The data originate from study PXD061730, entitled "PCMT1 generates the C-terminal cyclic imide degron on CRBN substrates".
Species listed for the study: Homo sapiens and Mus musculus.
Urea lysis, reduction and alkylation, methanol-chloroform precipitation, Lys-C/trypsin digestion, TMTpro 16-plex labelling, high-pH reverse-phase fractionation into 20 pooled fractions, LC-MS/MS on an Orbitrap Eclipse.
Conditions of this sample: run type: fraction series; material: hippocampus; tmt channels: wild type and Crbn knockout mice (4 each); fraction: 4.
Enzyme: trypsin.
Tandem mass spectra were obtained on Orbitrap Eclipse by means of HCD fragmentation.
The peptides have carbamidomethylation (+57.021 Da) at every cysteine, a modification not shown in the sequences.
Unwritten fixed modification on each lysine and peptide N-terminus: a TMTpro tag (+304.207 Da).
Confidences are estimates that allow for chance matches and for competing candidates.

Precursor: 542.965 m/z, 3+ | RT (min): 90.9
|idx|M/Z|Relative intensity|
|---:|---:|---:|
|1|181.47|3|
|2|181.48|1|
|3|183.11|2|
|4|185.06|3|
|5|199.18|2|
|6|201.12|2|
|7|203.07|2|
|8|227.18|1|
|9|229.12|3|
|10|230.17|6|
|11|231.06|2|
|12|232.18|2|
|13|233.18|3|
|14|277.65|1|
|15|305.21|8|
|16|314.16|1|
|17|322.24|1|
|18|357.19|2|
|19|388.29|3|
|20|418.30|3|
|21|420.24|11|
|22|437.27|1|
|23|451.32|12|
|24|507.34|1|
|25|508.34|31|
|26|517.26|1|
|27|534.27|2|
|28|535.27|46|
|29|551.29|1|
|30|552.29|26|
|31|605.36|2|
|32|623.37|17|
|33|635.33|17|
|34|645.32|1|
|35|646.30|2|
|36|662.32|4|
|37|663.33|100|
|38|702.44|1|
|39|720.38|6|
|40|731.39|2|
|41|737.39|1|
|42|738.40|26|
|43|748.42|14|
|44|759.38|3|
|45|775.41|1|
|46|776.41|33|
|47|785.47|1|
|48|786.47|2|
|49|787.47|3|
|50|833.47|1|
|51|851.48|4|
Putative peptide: DDQLLDDGK
Estimated confidence: 0.99
Could also be: none found
Share of listed intensity explained: 81%
Neutral mass: 1625.873 Da
Order not fixed by the main ion series: none
Explained peaks: [(199.18, "internal LL-CO"), (201.12, "internal LD-CO"), (203.07, "internal DD-CO"), (227.18, "internal LL"), (229.12, "internal LD"), (231.06, "internal DD"), (305.21, "cleaved tag"), (420.24, "b1"), (451.32, "y1"), (508.34, "y2"), (517.26, "b2-H2O"), (535.27, "b2"), (605.36, "y3-H2O"), (623.37, "y3"), (635.33, "a3"), (645.32, "b3-H2O"), (646.30, "b3-NH3"), (663.33, "b3"), (720.38, "y4-H2O"), (738.40, "y4"), (748.42, "a4"), (759.38, "b4-NH3"), (776.41, "b4"), (833.47, "y5-H2O"), (851.48, "y5")]